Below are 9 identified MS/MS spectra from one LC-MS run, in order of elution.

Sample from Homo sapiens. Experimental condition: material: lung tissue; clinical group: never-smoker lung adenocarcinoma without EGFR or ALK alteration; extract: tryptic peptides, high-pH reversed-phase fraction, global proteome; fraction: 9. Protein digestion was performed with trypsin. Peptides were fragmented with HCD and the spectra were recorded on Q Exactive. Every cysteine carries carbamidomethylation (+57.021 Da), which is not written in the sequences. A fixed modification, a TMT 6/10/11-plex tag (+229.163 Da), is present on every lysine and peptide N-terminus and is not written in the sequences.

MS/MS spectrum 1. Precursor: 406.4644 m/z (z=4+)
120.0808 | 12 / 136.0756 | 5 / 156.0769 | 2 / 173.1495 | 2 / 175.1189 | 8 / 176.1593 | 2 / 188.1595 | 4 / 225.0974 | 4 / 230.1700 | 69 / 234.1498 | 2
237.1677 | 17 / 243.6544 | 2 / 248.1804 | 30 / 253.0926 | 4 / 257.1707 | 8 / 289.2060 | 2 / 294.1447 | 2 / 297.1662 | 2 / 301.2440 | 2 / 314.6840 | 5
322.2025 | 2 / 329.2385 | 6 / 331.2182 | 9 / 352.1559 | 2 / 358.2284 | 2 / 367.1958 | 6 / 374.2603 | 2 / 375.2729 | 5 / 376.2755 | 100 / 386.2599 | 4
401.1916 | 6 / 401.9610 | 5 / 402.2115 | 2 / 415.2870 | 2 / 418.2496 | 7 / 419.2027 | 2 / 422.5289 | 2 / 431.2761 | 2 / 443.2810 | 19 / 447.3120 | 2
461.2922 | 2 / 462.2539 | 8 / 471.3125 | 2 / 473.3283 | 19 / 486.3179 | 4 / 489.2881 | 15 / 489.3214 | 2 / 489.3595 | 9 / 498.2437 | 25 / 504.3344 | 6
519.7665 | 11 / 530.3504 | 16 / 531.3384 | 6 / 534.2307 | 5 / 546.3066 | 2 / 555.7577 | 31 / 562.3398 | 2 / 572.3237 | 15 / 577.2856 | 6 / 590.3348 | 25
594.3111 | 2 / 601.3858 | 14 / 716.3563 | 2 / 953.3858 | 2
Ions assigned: y1 (376.2755) | y2(2+) (257.1707) | y3(2+) (314.6840) | b1 (331.2182) | b2 (462.2539) | b3 (577.2856) | b4(2+) (367.1958) | b6(2+) (498.2437) | b7(2+) (555.7577) | b4-NH3 (716.3563) | precursor-H2O(4+) (401.9610) | precursor-NH3(4+) (402.2115) | internal DRF (419.2027) | internal DRFD (534.2307) | immonium F (120.0808) | whole tag (230.1700)
Peptide: TMDRFDDHK - 0.99
Observed mass: 1621.828 Da

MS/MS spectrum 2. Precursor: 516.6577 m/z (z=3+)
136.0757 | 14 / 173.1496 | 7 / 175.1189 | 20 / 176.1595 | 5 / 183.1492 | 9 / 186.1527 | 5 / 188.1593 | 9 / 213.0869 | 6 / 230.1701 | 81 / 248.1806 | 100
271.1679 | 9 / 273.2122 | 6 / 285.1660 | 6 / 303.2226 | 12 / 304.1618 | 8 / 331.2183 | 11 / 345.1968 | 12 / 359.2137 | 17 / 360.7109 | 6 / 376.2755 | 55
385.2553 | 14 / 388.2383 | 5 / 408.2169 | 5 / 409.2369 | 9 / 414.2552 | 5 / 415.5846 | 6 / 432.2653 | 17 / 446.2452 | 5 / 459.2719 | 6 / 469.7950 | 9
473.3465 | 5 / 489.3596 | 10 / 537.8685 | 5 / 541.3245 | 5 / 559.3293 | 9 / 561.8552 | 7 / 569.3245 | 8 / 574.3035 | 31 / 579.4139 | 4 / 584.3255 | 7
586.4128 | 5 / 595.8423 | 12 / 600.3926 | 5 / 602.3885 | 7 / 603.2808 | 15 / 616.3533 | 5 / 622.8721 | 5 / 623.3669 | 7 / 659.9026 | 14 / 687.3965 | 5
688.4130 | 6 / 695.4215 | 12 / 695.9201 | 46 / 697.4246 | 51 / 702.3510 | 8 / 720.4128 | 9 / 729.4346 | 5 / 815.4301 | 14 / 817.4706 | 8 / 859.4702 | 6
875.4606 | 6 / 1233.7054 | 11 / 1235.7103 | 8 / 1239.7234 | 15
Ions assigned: y1 (376.2755) | y4(2+) (473.3465) | y5(2+) (537.8685) | y6(2+) (602.3885) | b1 (345.1968) | b3 (603.2808) | b4 (702.3510) | b5 (815.4301) | a2 (446.2452) | whole tag (230.1701)
Peptide: DEEVLKK - 0.85; alternatively DEELKVK - 0.05
Another sequence also explains some of the peaks.
Observed mass: 1546.951 Da

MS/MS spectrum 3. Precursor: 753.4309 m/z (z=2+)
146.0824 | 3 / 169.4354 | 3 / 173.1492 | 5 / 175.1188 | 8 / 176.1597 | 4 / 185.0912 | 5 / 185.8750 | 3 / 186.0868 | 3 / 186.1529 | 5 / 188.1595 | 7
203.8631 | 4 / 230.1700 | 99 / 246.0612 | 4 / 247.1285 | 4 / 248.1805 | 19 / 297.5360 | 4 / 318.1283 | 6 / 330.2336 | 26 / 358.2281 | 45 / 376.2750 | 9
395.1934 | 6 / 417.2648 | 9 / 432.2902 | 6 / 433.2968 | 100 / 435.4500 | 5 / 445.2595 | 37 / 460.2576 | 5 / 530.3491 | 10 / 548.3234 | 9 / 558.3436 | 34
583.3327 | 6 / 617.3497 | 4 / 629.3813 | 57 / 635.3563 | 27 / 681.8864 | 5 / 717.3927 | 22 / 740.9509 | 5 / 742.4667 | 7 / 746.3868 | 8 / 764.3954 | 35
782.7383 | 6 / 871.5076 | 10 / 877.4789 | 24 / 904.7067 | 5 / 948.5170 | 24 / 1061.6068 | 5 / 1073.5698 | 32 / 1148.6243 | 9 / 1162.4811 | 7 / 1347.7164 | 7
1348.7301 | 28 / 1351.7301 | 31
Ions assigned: y1 (376.2750) | y2 (433.2968) | y3 (548.3234) | y4 (635.3563) | y5 (764.3954) | y6 (877.4789) | y7 (948.5170) | y8 (1061.6068) | y9 (1148.6243) | b1 (358.2281) | b2 (445.2595) | b3 (558.3436) | b4 (629.3813) | b5 (742.4667) | b6 (871.5076) | b8 (1073.5698) | y4-H2O (617.3497) | y5-H2O (746.3868) | a1 (330.2336) | a2 (417.2648) | a3 (530.3491) | whole tag (230.1700)
Peptide: QSLAIESDGK - 0.99
Observed mass: 1504.847 Da

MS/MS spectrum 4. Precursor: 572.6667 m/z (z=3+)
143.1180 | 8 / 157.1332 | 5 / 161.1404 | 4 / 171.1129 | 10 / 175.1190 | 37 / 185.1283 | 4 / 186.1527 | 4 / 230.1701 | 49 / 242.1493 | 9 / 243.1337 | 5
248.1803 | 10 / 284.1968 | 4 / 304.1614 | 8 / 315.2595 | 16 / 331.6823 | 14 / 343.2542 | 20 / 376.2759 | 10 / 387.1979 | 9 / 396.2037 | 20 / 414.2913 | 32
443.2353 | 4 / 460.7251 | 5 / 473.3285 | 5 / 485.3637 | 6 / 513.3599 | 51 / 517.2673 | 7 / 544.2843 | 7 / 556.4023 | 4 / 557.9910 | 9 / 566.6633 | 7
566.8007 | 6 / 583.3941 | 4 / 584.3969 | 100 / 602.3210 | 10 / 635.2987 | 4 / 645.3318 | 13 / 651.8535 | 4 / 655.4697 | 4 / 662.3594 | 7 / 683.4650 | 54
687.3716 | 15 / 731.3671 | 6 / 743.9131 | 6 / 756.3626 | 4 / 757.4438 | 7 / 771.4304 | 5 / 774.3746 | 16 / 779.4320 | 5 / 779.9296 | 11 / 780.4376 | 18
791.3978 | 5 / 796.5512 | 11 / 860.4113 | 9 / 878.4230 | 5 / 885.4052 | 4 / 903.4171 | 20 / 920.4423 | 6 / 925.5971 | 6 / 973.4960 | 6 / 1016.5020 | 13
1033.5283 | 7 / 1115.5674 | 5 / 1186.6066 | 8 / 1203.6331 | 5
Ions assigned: y1 (175.1190) | y2 (304.1614) | y5 (662.3594) | y5(2+) (331.6823) | y6 (791.3978) | y6(2+) (396.2037) | y7 (920.4423) | y7(2+) (460.7251) | y8 (1033.5283) | y8(2+) (517.2673) | y9(2+) (566.8007) | y10 (1203.6331) | y10(2+) (602.3210) | y11(2+) (651.8535) | y12(2+) (687.3716) | b1 (343.2542) | b2 (414.2913) | b3 (513.3599) | b4 (584.3969) | b5 (683.4650) | b6 (796.5512) | b7 (925.5971) | y3-NH3 (443.2353) | y4-NH3 (544.2843) | y5-NH3 (645.3318) | y6-NH3 (774.3746) | y6-H2O(2+) (387.1979) | y7-NH3 (903.4171) | y8-NH3 (1016.5020) | y9-NH3 (1115.5674) | y10-NH3 (1186.6066) | a1 (315.2595) | a3 (485.3637) | a4 (556.4023) | a5 (655.4697) | precursor-H2O(3+) (566.6633) | internal AV-CO (143.1180) | internal AV (171.1129) | internal AVA (242.1493) | internal LE (243.1337) | internal AVL (284.1968) | whole tag (230.1701)
Peptide: IAVAVLEETTRER - 0.99
Observed mass: 1714.978 Da

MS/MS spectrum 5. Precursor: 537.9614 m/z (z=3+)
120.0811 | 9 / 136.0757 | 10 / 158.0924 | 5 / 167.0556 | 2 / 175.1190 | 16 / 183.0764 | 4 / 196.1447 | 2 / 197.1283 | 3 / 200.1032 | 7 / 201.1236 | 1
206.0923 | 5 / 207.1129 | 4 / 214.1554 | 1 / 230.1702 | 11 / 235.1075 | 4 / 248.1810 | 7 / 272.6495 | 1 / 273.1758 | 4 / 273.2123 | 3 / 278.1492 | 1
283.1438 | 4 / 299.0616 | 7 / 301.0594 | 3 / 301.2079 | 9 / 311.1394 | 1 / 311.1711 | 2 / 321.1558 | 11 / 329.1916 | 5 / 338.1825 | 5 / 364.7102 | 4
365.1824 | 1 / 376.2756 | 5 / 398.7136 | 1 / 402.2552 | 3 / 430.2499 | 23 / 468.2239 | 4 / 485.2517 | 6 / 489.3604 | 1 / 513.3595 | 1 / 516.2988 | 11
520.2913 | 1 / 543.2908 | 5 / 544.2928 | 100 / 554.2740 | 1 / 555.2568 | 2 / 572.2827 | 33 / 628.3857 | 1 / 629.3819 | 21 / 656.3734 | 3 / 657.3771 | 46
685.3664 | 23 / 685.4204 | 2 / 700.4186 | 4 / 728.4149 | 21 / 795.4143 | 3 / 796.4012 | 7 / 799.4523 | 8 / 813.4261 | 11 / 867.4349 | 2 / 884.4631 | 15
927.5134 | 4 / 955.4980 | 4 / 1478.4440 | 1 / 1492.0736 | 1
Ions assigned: y1 (175.1190) | y2 (338.1825) | y3 (485.2517) | y4 (572.2827) | y5 (685.3664) | y6 (813.4261) | y7 (884.4631) | y8 (955.4980) | b1 (301.2079) | b2 (430.2499) | b3 (544.2928) | b4 (657.3771) | b5 (728.4149) | b6 (799.4523) | b7 (927.5134) | y1-NH3 (158.0924) | y2-NH3 (321.1558) | y3-NH3 (468.2239) | y4-H2O (554.2740) | y4-NH3 (555.2568) | y6-H2O (795.4143) | y6-NH3 (796.4012) | y7-NH3 (867.4349) | a1 (273.2123) | a2 (402.2552) | a3 (516.2988) | a4 (629.3819) | a5 (700.4186) | internal AQ (200.1032) | internal LS (201.1236) | internal SF-CO (207.1129) | internal SF (235.1075) | internal FY-CO (283.1438) | internal FY (311.1394) | immonium F (120.0811) | immonium Y (136.0757) | whole tag (230.1702)
Peptide: AENLAAQLSFYR - 0.99
Observed mass: 1610.862 Da

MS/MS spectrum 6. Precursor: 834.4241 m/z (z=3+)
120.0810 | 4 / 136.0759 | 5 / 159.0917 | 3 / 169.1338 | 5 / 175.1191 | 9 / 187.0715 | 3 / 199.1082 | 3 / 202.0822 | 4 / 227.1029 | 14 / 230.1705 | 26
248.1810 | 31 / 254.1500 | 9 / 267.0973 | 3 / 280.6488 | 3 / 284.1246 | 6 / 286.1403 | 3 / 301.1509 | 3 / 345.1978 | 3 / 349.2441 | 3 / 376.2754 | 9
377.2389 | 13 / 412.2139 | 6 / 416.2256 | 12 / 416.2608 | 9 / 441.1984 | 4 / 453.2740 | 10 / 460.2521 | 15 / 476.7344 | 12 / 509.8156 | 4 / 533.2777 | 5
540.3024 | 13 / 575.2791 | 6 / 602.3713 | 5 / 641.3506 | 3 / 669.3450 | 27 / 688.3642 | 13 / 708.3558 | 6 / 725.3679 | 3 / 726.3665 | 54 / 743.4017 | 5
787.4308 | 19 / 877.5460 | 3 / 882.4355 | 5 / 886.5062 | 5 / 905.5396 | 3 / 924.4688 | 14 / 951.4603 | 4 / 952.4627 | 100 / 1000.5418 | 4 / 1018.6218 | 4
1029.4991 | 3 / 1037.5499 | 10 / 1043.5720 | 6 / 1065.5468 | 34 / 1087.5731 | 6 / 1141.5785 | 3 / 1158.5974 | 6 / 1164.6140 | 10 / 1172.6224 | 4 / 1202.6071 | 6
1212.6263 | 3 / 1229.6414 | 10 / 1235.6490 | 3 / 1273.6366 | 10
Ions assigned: y1 (175.1191) | b1 (377.2389) | b2 (540.3024) | b3 (669.3450) | b4 (726.3665) | b6 (952.4627) | b7 (1065.5468) | b8 (1164.6140) | b9 (1235.6490) | y4-CH4SO (460.2521) | y5-CH4SO (575.2791) | y6-CH4SO (688.3642) | y7-CH4SO (787.4308) | y9-CH4SO (1000.5418) | y10-CH4SO (1087.5731) | y11-CH4SO (1202.6071) | y12-CH4SO (1273.6366) | b4-H2O (708.3558) | a1 (349.2441) | a3 (641.3506) | a6 (924.4688) | a7 (1037.5499) | internal EG (187.0715) | internal PE-CO (199.1082) | internal SN (202.0822) | internal PE (227.1029) | internal EGP (284.1246) | internal VAD (286.1403) | internal SNV (301.1509) | immonium F (120.0810) | immonium Y (136.0759) | whole tag (230.1705)
Peptide: FYEGPELVADSNVVLDTTM[Oxidation]R - 0.90
Observed mass: 2500.250 Da

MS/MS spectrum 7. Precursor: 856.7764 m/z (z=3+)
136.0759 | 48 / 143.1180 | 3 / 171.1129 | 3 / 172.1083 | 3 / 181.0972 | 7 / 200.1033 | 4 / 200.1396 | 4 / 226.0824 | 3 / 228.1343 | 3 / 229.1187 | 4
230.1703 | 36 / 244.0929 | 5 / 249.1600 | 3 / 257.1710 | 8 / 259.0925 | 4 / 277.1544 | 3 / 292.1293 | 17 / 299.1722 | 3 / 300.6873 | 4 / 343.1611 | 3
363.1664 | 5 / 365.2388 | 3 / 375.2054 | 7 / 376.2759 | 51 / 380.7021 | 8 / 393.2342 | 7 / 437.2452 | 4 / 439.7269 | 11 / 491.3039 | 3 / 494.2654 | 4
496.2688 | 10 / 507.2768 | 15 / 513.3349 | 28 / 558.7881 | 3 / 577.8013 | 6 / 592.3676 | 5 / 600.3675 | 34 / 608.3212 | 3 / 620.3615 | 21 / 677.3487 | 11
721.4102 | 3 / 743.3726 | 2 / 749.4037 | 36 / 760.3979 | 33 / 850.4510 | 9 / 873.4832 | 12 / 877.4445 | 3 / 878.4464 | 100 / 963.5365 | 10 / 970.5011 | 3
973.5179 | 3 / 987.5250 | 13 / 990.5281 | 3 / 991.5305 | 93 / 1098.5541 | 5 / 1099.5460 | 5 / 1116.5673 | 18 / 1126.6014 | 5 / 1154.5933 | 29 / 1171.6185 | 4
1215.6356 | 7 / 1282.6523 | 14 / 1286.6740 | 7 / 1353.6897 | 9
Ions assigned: y1 (376.2759) | y2 (513.3349) | y2(2+) (257.1710) | y3 (600.3675) | y3(2+) (300.6873) | y4 (760.3979) | y4(2+) (380.7021) | y5 (873.4832) | y5(2+) (437.2452) | y6 (987.5250) | y6(2+) (494.2654) | y7 (1116.5673) | y7(2+) (558.7881) | y8 (1215.6356) | y8(2+) (608.3212) | y9 (1286.6740) | b1 (393.2342) | b2 (507.2768) | b3 (620.3615) | b4 (749.4037) | b5 (878.4464) | b6 (991.5305) | b7 (1154.5933) | b8 (1282.6523) | b9 (1353.6897) | y4-NH3 (743.3726) | y6-NH3 (970.5011) | y7-H2O (1098.5541) | y7-NH3 (1099.5460) | b6-H2O (973.5179) | a1 (365.2388) | a3 (592.3676) | a4 (721.4102) | a5 (850.4510) | a6 (963.5365) | a7 (1126.6014) | internal AV-CO (143.1180) | internal AV (171.1129) | internal QA-CO (172.1083) | internal QA (200.1033) | internal NL-CO (200.1396) | internal EN-H2O (226.0824) | internal NL (228.1343) | internal VE (229.1187) | internal EN (244.0929) | internal LY-CO (249.1600) | internal EE (259.0925) | internal LY (277.1544) | internal YQ (292.1293) | internal QAV (299.1722) | internal VEN (343.1611) | internal YQA (363.1664) | immonium Y (136.0759) | whole tag (230.1703)
Peptide: YNLEELYQAVENLCSHK - 0.99
Observed mass: 2567.307 Da

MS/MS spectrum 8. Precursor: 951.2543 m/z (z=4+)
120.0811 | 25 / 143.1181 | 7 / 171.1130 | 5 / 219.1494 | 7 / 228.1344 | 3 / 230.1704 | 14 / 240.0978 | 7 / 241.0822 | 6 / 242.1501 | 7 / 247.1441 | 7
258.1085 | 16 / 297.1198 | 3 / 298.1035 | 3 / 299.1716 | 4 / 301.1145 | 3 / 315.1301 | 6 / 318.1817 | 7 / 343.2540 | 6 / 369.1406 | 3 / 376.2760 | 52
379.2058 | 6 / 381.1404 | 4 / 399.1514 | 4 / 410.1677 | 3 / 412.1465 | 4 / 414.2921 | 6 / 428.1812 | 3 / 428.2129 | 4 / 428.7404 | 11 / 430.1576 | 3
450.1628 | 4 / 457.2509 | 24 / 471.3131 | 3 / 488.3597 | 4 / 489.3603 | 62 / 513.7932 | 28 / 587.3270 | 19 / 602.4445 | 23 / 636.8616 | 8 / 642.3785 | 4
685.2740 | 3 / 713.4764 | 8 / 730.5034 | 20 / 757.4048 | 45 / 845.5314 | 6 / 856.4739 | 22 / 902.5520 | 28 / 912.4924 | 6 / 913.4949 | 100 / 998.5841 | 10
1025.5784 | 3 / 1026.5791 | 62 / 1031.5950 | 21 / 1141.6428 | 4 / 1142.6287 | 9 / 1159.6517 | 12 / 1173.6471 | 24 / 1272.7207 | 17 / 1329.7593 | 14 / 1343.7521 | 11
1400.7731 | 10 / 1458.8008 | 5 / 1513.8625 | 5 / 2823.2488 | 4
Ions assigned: y1 (376.2760) | y2 (489.3603) | y3 (602.4445) | y4 (730.5034) | y5 (845.5314) | y6 (902.5520) | y7 (1031.5950) | y8 (1159.6517) | y10 (1329.7593) | y11 (1458.8008) | b1 (343.2540) | b2 (414.2921) | b3 (471.3131) | b5 (642.3785) | b6 (757.4048) | b7 (856.4739) | b8 (913.4949) | b9 (1026.5791) | b10 (1173.6471) | b11 (1272.7207) | b12 (1343.7521) | b13 (1400.7731) | b14 (1513.8625) | y4-NH3 (713.4764) | y8-H2O (1141.6428) | y8-NH3 (1142.6287) | a9 (998.5841) | internal GI-CO (143.1181) | internal GI (171.1130) | internal FV-CO (219.1494) | internal VAG (228.1344) | internal QE-H2O (240.0978) | internal IQ (242.1501) | internal FV (247.1441) | internal QE (258.1085) | internal QEG-H2O (297.1198) | internal GIQ (299.1716) | internal GDQ (301.1145) | internal QEG (315.1301) | internal GIF (318.1817) | internal GIQE (428.2129) | internal QEGD (430.1576) | immonium F (120.0811) | whole tag (230.1704)
Peptide: LAGGNDVGIFVAGIQEGTSAEQEGLQEGDQILK - 0.99
Observed mass: 3800.988 Da

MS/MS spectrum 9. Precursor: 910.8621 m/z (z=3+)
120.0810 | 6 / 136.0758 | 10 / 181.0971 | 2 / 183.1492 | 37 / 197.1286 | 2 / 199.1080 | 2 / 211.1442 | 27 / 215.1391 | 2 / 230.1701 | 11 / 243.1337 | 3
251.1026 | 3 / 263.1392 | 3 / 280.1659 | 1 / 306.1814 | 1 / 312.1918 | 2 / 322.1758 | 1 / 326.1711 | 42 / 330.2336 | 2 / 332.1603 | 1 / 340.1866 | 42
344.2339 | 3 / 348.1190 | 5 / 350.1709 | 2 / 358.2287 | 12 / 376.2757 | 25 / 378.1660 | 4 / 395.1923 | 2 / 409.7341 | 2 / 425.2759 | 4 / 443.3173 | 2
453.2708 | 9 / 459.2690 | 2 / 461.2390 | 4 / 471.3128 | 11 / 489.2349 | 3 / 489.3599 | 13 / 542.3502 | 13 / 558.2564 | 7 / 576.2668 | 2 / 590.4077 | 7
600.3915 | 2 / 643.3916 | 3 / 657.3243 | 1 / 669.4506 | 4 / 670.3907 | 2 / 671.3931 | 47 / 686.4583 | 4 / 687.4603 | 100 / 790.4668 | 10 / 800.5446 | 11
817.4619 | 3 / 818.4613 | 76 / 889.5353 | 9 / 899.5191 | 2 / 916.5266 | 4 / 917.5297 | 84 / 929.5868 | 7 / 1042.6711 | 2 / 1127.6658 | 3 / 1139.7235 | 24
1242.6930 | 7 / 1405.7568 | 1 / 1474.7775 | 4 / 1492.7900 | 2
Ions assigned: y1 (376.2757) | y2 (489.3599) | y3 (590.4077) | y4 (687.4603) | y4(2+) (344.2339) | y5 (800.5446) | y6 (929.5868) | y7 (1042.6711) | y8 (1139.7235) | b1 (358.2287) | b2 (471.3128) | b3 (542.3502) | b4 (671.3931) | b5 (818.4613) | b6 (917.5297) | b8 (1127.6658) | b9 (1242.6930) | b10 (1405.7568) | b11 (1492.7900) | y4-H2O (669.4506) | b6-H2O (899.5191) | b11-H2O (1474.7775) | a1 (330.2336) | a2 (443.3173) | a5 (790.4668) | a6 (889.5353) | internal PT-H2O (181.0971) | internal PL-CO (183.1492) | internal VP (197.1286) | internal PT (199.1080) | internal PL (211.1442) | internal TI (215.1391) | internal IE (243.1337) | internal YS (251.1026) | internal IPT (312.1918) | internal PIE-H2O (322.1758) | internal PLD (326.1711) | internal YSV-H2O (332.1603) | internal PIE (340.1866) | internal YSV (350.1709) | internal IPTI (425.2759) | internal PIEI (453.2708) | internal LAEF (461.2390) | internal PLDY (489.2349) | internal PLDYS (576.2668) | immonium F (120.0810) | immonium Y (136.0758) | whole tag (230.1701)
Peptide: QLAEFVPLDYSVPIEIPTIK - 0.99
Observed mass: 2729.564 Da